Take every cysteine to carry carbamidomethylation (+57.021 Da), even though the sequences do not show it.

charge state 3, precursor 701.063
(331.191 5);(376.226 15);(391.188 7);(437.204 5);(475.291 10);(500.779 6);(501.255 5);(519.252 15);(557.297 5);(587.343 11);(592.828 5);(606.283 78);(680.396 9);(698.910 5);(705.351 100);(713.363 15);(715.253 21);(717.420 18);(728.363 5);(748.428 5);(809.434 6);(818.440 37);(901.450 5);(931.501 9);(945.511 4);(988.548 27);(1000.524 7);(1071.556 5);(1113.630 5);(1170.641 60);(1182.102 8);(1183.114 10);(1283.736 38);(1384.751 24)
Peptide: VLYVLEPDALGLLVSQSER, 99%
Calculated mass: 2100.1467 Da; Matched intensity: 75%; Protein match: Glucanase (P43SY_000815, A0AAD5Q545)
Peak assignments:
(331.191 5) <?>;(376.226 15) <b3>;(391.188 7) <y3>;(437.204 5) <?>;(475.291 10) <b4>;(500.779 6) <?>;(501.255 5) <?>;(519.252 15) <y4>;(557.297 5) <?>;(587.343 11) <?>;(592.828 5) <?>;(606.283 78) <y5>;(680.396 9) <?>;(698.910 5) <?>;(705.351 100) <y6>;(713.363 15) <?>;(715.253 21) <?>;(717.420 18) <b6>;(728.363 5) <?>;(748.428 5) <?>;(809.434 6) <?>;(818.440 37) <y7>;(901.450 5) <?>;(931.501 9) <?>;(945.511 4) <?>;(988.548 27) <y9>;(1000.524 7) <b9>;(1071.556 5) <?>;(1113.630 5) <b10>;(1170.641 60) <b11>;(1182.102 8) <?>;(1183.114 10) <?>;(1283.736 38) <b12>;(1384.751 24) <y13>

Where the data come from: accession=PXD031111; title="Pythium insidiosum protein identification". organism=Pythium sp. PV So7. Conditions of this sample: strain: Pi-S; material: cell-free culture filtrate; medium: Sabouraud dextrose broth; time: 7 days; treatment: 37 °C (body temperature). Proteins were digested with trypsin. Instrument for these spectra: Bruker Daltonics micrOTOF series.